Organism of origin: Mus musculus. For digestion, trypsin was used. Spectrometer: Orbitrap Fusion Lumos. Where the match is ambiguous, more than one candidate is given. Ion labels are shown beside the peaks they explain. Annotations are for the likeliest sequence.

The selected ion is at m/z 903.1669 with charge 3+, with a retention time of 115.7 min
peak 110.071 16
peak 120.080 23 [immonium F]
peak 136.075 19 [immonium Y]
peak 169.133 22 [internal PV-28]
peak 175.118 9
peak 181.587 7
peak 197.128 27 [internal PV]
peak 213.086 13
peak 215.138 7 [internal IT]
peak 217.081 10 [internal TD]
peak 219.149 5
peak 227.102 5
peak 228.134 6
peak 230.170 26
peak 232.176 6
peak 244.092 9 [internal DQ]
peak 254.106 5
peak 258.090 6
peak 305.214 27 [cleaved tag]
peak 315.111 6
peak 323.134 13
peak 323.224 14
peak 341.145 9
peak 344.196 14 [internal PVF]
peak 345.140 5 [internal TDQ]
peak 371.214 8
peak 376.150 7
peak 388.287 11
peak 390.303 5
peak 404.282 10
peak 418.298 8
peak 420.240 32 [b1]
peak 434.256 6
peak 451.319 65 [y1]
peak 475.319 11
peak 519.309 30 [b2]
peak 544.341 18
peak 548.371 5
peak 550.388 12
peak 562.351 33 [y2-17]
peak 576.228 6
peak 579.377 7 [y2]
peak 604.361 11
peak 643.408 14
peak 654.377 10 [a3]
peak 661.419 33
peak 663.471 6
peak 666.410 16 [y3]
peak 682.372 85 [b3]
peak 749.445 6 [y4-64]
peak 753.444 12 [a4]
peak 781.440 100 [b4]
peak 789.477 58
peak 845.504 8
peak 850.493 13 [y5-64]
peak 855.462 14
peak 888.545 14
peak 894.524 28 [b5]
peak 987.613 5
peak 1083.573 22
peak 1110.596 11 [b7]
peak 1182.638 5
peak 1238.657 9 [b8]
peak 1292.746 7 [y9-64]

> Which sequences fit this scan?
[+304.2071]-DVYVITDQIPVFVTM[+15.9949]SQK[+304.2071]
Match confidence: 99%

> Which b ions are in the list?
b1, b2, b3, b4, b5, b7 and b8.

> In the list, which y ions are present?
y1, y2 and y3.